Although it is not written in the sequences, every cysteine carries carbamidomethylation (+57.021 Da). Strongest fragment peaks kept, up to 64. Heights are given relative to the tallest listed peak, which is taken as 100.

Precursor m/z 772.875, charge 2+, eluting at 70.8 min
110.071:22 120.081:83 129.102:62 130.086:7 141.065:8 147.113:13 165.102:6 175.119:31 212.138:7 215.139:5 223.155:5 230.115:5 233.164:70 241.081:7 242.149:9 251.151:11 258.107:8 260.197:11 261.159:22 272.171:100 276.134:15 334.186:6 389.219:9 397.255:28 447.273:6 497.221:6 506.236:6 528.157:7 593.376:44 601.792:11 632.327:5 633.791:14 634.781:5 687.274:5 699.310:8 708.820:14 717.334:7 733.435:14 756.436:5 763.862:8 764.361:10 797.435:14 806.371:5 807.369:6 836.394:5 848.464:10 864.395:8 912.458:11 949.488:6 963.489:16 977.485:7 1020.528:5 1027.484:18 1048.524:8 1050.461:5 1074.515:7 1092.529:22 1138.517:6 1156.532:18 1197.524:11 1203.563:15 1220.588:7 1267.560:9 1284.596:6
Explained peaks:
y1	147.113
y2	260.197
y3	397.255
y5	593.376
y7	797.435
y8	912.458
y9	1027.484
y10	1156.532
y11	1284.596
b2	261.159
b3	389.219
y1-H2O	129.102
y1-NH3	130.086
y7-CH4SO	733.435
y8-CH4SO	848.464
y9-CH4SO	963.489
y10-CH4SO	1092.529
y10-H2O	1138.517
y11-CH4SO	1220.588
y11-H2O 2+	633.791
a2	233.164
prec-H2O 2+	763.862
prec-NH3 2+	764.361
int HL-CO	223.155
int QE-CO	230.115
int HL	251.151
int QE	258.107
int FQ	276.134
int PVH	334.186
int PVHL	447.273
immonium H	110.071
immonium F	120.081
First choice: LFQEDN(+0.98)GM(+15.99)PVHLK
Probability: 0.99
Not ruled out: none in contention
Mods: deamidation on N6 and oxidation on M8
Chemical formula: C68H105N17O22S
Calculated monoisotopic mass: 1543.7341 Da
Bond coverage: 9 of 12
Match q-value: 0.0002
Source protein: Cytochrome c oxidase subunit 7A2, mitochondrial (Cox7a2, P48771)

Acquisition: Organism(s): Mus musculus. The sample: genotype: wild type. The sample was digested using trypsin. Tandem mass spectra were obtained on Q Exactive Plus by means of HCD fragmentation.